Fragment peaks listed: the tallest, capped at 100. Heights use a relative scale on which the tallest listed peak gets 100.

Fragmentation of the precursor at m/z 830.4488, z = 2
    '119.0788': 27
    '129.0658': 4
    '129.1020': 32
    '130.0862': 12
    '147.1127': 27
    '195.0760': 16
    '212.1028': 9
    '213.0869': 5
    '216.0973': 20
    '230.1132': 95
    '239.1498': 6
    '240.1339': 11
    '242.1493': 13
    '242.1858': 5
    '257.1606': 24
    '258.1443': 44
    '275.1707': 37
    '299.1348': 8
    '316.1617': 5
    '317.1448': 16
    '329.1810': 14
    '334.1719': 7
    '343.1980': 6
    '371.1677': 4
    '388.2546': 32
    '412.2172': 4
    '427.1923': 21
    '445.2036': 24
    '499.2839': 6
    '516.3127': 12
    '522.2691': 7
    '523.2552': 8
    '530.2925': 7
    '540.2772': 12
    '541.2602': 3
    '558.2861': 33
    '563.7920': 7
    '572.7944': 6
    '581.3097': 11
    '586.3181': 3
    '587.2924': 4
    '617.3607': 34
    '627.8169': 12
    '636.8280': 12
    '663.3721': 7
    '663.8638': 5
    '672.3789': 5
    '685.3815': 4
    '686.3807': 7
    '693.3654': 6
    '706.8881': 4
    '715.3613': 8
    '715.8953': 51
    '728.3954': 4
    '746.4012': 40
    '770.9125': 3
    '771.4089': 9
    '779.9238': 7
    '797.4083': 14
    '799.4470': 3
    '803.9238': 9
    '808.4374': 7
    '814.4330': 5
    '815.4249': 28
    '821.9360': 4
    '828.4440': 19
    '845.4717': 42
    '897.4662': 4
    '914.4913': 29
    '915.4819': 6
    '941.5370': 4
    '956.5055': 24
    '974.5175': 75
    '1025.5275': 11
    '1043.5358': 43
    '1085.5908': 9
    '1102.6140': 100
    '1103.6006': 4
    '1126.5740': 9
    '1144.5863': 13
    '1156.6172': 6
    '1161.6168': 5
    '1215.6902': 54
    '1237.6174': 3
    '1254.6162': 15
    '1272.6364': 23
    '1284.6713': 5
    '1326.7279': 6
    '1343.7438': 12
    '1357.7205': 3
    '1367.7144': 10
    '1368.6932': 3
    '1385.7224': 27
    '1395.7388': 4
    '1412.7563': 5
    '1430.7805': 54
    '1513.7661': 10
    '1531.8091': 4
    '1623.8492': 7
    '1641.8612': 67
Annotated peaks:
m/z 147.11: y(1)
m/z 275.17: y(2)
m/z 388.25: y(3)
m/z 516.31: y(4)
m/z 617.36: y(5)
m/z 746.40: y(6)
m/z 845.47: y(7)
m/z 974.52: y(8)
m/z 1102.61: y(9)
m/z 1215.69: y(10)
m/z 1343.74: y(11)
m/z 672.38: y(11)²⁺
m/z 1430.78: y(12)
m/z 715.90: y(12)²⁺
m/z 779.92: y(13)²⁺
m/z 230.11: b(2)
m/z 317.14: b(3)
m/z 445.20: b(4)
m/z 558.29: b(5)
m/z 686.38: b(6)
m/z 815.42: b(7)
m/z 914.49: b(8)
m/z 1043.54: b(9)
m/z 522.27: b(9)²⁺
m/z 1144.59: b(10)
m/z 572.79: b(10)²⁺
m/z 1272.64: b(11)
m/z 636.83: b(11)²⁺
m/z 1385.72: b(12)
m/z 693.37: b(12)²⁺
m/z 129.10: y(1)-H2O
m/z 130.09: y(1)-NH3
m/z 257.16: y(2)-H2O
m/z 258.14: y(2)-NH3
m/z 499.28: y(4)-NH3
m/z 728.40: y(6)-H2O
m/z 828.44: y(7)-NH3
m/z 956.51: y(8)-H2O
m/z 1085.59: y(9)-NH3
m/z 1326.73: y(11)-NH3
m/z 663.37: y(11)-H2O²⁺
m/z 663.86: y(11)-NH3²⁺
m/z 706.89: y(12)-H2O²⁺
m/z 770.91: y(13)-H2O²⁺
m/z 771.41: y(13)-NH3²⁺
m/z 212.10: b(2)-H2O
m/z 213.09: b(2)-NH3
m/z 299.13: b(3)-H2O
m/z 427.19: b(4)-H2O
m/z 540.28: b(5)-H2O
m/z 541.26: b(5)-NH3
m/z 797.41: b(7)-H2O
m/z 897.47: b(8)-NH3
m/z 1025.53: b(9)-H2O
m/z 1126.57: b(10)-H2O
m/z 563.79: b(10)-H2O²⁺
m/z 627.82: b(11)-H2O²⁺
m/z 1367.71: b(12)-H2O
m/z 1368.69: b(12)-NH3
m/z 530.29: a(5)
m/z 1357.72: a(12)
m/z 821.94: precursor-NH3²⁺
m/z 216.10: int QS
m/z 242.15: int QL
m/z 242.19: int LK
m/z 329.18: int SQL
m/z 343.20: int TQL
Match: TQSQLKEVETQLQK
Reliability: very strong
Modified residues: none; Calculated monoisotopic mass: 1658.8839 Da; Precursor mass error: -0.5 ppm; Cleavages seen: 13 of 13; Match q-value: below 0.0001; Taxon: Sordaria macrospora; Order not shown by the fragments: none

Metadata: Species sampled: Sordaria macrospora. Recorded for this sample: strain: R19027 (wild type); genotype: wild type; genome: PRJNA391581; material: mycelium; time: 7 days; medium: BMM liquid medium; method: trypsin digestion, pH 8. Protease for the digest: trypsin.